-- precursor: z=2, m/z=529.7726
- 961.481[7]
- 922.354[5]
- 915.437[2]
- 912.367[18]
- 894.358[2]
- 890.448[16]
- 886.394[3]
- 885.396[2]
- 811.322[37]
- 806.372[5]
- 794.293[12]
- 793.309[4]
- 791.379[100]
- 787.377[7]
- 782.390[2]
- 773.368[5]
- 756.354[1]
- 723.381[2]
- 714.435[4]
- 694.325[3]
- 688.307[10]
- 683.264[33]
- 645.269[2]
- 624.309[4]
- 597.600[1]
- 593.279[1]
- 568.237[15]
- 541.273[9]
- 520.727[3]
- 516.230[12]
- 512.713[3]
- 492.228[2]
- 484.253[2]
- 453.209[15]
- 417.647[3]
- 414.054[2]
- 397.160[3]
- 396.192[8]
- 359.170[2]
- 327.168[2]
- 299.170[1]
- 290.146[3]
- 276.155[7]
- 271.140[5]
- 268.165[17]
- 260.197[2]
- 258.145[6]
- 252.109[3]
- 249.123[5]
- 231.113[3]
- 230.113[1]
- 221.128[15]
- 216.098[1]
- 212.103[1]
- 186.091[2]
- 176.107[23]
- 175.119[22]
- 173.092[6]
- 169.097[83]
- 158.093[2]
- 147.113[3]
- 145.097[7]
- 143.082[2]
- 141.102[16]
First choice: PAVPTTTDEK [very strong]
Mods: none
Molecular formula: C45H75N11O18
Cleavages seen: 8 of 9
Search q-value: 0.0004
Source protein: AF4/FMR2 family member 4 (Aff4, Q9ESC8)
Position in protein: 80-89
Protein's organism: Mus musculus
Neutral mass: 1057.531 Da
Residues whose order the peaks leave open: T7-D8
Fragment ions:
791.379 → y7
169.097 → b2
268.165 → b3
141.102 → a2
890.448 → y8
516.230 → int. PTTTD
396.192 → y7++
961.481 → y9
276.155 → y2
258.145 → y2-H2O
773.368 → y7-H2O
147.113 → y1
694.325 → y6
645.269 → int. PTTTDE
492.228 → y4
593.279 → y5

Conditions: Source species: Mus musculus. Sample conditions: material: RNA pull-down eluate from differentiated neuronal cell lysate; extract: desthiobiotinylated RNA affinity purification. Peptides were generated by digestion with trypsin. Measured on Q Exactive HF. Multiply charged fragments may be listed at their singly charged m/z, since the data were charge-deconvoluted.